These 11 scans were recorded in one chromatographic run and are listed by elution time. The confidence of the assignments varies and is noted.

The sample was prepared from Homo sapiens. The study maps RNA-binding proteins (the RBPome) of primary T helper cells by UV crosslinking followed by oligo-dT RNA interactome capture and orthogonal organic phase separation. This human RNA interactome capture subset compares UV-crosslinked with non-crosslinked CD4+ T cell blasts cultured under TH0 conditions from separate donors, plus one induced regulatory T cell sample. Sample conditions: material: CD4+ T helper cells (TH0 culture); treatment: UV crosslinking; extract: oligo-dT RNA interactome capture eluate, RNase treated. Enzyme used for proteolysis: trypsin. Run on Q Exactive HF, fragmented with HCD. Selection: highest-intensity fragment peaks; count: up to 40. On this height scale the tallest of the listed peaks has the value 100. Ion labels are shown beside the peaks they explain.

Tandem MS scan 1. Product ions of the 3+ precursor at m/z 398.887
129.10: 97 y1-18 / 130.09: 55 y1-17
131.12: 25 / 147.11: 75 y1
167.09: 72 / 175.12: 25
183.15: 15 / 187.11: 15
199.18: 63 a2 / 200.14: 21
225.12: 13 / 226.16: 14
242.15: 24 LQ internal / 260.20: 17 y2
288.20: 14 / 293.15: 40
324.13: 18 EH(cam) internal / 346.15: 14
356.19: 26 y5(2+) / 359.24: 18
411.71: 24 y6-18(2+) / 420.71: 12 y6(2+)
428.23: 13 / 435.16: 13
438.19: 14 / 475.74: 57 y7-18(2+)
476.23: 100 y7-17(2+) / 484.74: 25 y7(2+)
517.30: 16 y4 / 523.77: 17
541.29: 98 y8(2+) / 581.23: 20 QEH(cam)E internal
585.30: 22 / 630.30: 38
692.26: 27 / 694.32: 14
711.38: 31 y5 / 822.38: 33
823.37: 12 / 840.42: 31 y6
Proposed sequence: ILQEH(cam)EQIK - moderate, 75%

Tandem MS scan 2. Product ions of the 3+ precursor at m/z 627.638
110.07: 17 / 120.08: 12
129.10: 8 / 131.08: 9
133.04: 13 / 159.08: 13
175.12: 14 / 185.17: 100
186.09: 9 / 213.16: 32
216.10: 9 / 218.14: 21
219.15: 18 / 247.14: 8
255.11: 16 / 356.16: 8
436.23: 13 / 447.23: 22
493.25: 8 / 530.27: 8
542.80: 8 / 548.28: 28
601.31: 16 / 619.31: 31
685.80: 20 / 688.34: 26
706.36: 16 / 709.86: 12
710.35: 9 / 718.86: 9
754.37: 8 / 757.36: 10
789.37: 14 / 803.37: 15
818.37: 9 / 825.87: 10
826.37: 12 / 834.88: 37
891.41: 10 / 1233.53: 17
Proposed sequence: no reliable match

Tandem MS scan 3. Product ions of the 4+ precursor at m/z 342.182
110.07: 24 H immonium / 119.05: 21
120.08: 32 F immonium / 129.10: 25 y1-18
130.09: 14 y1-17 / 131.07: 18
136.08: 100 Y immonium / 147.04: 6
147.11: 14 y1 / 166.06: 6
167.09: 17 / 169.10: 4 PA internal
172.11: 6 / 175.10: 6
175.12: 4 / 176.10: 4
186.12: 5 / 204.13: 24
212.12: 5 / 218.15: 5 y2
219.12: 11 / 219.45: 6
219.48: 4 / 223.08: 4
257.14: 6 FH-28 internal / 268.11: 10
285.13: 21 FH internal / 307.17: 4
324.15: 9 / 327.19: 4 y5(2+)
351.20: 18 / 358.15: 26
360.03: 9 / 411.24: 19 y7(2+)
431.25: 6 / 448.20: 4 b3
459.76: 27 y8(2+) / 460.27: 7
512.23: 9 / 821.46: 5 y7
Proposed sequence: YFHPPAH(cam)LQAK - moderate, 70%

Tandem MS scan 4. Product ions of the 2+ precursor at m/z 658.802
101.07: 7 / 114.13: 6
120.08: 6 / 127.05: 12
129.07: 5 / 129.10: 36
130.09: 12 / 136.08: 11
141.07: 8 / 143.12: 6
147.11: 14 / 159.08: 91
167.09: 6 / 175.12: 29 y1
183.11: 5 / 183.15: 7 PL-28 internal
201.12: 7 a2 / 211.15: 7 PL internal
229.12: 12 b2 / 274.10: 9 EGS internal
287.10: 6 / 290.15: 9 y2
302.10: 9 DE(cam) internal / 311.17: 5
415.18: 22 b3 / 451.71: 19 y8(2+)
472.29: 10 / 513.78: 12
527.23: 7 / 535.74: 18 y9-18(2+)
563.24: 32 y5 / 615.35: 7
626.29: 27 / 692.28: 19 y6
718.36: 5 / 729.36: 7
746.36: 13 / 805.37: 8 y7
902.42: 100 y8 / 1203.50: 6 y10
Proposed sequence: IDE(cam)PLEGSEDR - strong, 85%
Protein's organism: Homo sapiens

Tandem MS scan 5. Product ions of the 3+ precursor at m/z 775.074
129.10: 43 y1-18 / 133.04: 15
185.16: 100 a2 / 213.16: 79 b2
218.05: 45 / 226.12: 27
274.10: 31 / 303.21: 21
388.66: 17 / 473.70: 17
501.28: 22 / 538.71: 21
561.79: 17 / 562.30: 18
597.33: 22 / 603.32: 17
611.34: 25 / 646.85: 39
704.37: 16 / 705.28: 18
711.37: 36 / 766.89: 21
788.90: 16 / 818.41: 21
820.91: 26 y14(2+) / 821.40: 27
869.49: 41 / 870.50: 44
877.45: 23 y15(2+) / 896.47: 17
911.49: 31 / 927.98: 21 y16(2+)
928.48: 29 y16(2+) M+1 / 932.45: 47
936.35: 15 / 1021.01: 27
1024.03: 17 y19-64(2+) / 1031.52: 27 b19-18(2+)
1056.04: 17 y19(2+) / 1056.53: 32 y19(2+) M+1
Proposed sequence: VLAGQTLDINM(ox)AGE(cam)PKPDRPK - very weak, 15% / VLAGQTLD(cam)INM(ox)AGEPKPDRPK - very weak, 10% / VLAGQTLDINM(ox)AGEPKPD(cam)RPK - very weak, 10%

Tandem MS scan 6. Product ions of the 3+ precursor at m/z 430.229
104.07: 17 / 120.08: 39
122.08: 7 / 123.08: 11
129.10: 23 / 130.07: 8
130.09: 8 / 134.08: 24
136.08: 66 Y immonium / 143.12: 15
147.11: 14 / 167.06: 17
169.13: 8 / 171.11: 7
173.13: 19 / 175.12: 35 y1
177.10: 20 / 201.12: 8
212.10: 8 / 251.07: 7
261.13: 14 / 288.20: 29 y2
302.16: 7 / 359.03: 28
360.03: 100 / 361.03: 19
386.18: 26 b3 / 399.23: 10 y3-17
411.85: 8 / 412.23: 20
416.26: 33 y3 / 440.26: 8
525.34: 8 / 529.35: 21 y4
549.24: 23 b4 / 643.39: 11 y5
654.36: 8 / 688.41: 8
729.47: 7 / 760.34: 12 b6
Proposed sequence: N(deam)NRYPNLQLR - moderate, 65% / NN(deam)RYPNLQLR - very weak, 30%
Protein's organism: Homo sapiens

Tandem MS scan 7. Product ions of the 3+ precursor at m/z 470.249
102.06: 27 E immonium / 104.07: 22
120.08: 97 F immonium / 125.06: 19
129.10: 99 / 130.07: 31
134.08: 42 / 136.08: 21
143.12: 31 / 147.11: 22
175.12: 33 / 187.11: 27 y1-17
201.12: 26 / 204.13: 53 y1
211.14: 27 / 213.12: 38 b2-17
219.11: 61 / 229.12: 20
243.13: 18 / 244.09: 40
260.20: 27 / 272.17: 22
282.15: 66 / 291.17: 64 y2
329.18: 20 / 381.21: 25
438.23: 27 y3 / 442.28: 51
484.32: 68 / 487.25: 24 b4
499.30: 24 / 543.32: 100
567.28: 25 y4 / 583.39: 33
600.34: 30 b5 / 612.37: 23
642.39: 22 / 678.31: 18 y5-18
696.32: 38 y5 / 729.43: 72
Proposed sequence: TKEQILEEFSK(cam) - weak, 45% / TKEQILEE(cam)FSK - very weak, 15%

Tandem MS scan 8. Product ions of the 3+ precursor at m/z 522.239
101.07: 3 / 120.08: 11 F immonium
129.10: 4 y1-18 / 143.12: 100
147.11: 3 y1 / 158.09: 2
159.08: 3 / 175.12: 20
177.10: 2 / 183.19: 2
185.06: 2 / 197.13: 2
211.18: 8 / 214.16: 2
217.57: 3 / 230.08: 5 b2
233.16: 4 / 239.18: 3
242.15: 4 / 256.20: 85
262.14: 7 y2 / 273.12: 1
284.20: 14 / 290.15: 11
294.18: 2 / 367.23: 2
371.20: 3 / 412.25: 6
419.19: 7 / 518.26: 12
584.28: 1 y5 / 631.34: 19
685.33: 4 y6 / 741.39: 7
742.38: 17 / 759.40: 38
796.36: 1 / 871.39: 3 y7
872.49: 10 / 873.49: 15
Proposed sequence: DNFGFIE(cam)TANHDK - very weak, 30%

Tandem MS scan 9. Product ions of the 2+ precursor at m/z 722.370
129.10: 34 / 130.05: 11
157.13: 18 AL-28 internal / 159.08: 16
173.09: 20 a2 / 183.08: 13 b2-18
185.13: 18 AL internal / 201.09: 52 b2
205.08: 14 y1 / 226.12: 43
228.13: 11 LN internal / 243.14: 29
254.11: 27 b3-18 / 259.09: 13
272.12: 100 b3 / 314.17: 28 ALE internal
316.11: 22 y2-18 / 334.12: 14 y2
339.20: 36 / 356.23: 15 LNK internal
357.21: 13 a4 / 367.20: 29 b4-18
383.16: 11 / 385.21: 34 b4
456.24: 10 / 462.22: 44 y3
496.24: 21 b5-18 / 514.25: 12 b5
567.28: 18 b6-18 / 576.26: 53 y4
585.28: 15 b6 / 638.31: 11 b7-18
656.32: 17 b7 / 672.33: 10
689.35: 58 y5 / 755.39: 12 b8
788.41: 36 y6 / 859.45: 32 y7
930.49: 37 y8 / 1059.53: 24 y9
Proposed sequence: EAALEAAVLNKEE(cam) - moderate, 65% / EAALEAAVLNKE(cam)E - very weak, 5%

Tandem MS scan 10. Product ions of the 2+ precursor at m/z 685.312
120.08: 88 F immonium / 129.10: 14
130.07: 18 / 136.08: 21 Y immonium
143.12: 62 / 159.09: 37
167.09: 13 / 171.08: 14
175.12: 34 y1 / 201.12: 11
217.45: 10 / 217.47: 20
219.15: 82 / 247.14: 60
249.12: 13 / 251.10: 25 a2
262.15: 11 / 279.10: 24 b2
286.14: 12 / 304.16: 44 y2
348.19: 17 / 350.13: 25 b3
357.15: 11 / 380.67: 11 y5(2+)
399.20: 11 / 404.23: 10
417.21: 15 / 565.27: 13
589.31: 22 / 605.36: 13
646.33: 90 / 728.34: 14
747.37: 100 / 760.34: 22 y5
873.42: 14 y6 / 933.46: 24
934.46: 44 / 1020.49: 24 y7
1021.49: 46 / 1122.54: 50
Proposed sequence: DYAFIH(cam)FDER - weak, 60% / DYAFIHFD(cam)ER - very weak, 15%

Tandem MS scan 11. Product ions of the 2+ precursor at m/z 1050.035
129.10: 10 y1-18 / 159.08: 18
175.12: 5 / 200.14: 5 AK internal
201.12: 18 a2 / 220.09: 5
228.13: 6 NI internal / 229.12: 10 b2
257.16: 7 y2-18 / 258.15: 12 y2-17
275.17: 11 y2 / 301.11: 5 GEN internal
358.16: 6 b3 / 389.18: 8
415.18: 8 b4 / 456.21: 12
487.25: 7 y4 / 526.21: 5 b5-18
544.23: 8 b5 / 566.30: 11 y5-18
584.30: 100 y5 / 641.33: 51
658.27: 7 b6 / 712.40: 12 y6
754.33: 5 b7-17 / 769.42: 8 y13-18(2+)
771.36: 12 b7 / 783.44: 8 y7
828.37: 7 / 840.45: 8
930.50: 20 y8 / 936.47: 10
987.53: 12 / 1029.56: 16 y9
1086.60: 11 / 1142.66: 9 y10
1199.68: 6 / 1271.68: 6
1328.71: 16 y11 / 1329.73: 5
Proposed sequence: DLEGENIE(cam)IVFAKPPDQK - moderate, 70%